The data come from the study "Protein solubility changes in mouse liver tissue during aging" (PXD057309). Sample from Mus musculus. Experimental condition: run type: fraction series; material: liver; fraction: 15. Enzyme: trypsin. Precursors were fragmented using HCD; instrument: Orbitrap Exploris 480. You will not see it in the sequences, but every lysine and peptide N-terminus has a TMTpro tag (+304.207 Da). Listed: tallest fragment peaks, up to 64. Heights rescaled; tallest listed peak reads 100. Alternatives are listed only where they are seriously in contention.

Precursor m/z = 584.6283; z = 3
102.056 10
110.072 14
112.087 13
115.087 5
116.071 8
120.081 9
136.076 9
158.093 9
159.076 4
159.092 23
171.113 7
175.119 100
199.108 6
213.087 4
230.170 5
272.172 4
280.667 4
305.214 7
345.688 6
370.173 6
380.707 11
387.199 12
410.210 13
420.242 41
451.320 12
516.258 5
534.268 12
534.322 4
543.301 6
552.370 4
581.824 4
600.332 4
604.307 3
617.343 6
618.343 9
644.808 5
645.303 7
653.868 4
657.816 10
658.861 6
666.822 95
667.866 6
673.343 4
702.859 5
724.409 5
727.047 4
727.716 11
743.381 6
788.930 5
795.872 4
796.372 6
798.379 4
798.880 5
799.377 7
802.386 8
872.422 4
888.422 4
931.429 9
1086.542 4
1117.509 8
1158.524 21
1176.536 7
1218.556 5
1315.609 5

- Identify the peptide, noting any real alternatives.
  DPTWEERFPDR
Probability: 99%
Runners-up: none close

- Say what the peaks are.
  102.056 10 imm E
110.072 14 n/a
112.087 13 imm R-NH3
115.087 5 n/a
116.071 8 n/a
120.081 9 imm F
136.076 9 n/a
158.093 9 y1-NH3
159.076 4 n/a
159.092 23 imm W
171.113 7 int(PT-CO)
175.119 100 y1
199.108 6 int(PT)
213.087 4 int(PD)
230.170 5 n/a
272.172 4 n/a
280.667 4 n/a
305.214 7 cleaved tag
345.688 6 y5^2
370.173 6 y3-NH3
380.707 11 n/a
387.199 12 y3
410.210 13 y6^2
420.242 41 b1
451.320 12 n/a
516.258 5 y4-H2O
534.268 12 y4
534.322 4 n/a
543.301 6 n/a
552.370 4 n/a
581.824 4 n/a
600.332 4 b3-H2O
604.307 3 n/a
617.343 6 n/a
618.343 9 b3
644.808 5 n/a
645.303 7 n/a
653.868 4 n/a
657.816 10 y10-H2O^2
658.861 6 n/a
666.822 95 y10^2
667.866 6 n/a
673.343 4 y5-NH3
702.859 5 n/a
724.409 5 n/a
727.047 4 n/a
727.716 11 n/a
743.381 6 n/a
788.930 5 n/a
795.872 4 n/a
796.372 6 n/a
798.379 4 n/a
798.880 5 n/a
799.377 7 int(PTWEER)
802.386 8 y6-NH3
872.422 4 n/a
888.422 4 n/a
931.429 9 y7-NH3
1086.542 4 n/a
1117.509 8 y8-NH3
1158.524 21 n/a
1176.536 7 n/a
1218.556 5 y9-NH3
1315.609 5 y10-NH3

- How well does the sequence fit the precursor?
  Referenced to the computed m/z of 584.6273, the error is +1.8 ppm.

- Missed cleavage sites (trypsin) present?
  Cleavage did not occur after R7; the total is 1.

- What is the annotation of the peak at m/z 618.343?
  Peak at m/z 618.343, assigned b3: the first 3 residues (DPT), charge 1+.